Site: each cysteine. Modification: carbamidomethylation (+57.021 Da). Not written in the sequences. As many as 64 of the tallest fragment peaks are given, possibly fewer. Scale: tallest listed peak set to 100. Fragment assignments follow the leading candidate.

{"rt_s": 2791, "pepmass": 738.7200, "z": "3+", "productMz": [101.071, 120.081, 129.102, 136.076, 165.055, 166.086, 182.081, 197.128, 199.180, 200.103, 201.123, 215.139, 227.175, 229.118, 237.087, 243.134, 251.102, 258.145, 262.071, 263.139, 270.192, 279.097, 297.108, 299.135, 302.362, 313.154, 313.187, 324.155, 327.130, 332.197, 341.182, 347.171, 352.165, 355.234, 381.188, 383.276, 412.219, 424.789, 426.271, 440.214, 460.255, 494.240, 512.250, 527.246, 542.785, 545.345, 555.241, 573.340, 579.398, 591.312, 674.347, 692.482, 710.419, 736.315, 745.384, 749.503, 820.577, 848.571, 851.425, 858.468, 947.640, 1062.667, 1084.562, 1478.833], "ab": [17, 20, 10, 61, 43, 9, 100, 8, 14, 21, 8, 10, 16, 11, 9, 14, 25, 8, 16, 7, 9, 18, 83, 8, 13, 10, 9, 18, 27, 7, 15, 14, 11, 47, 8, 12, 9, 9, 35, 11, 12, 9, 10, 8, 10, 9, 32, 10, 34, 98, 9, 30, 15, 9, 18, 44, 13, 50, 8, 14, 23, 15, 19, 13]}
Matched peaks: y1 = 182.081, y2 = 297.108, y6 = 736.315, b2 = 270.192, b3 = 383.276, b5 = 579.398, b6 = 692.482, b7 = 749.503, b8 = 848.571, b8++ = 424.789, b9 = 947.640, b10 = 1062.667, b14 = 1478.833, y2-H2O = 279.097, a8 = 820.577, NSP internal = 299.135, PDN internal = 327.130, PDNI internal = 440.214, PDNID internal = 555.241, imm. Y = 136.076
Rank 1: LRIPVIGVVDTNNSPDNIDY
Confidence: 99%
Mods: none
Elemental formula: C97H156N26O33
Monoisotopic mass: 2213.1328 Da
Intensity explained: 46%
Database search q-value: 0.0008
Source protein: Small ribosomal subunit protein uS2 (rpsB, Q5ZUS8)
Protein positions: 179-198
Species: Legionella pneumophila
Order not fixed by the main ion series: L1-R2, P4-V5, T11-S14, P15-I18

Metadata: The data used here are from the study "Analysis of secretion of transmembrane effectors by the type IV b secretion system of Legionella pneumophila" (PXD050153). Species of origin: Legionella pneumophila. The digesting enzyme was trypsin. Instrument: Q Exactive, HCD.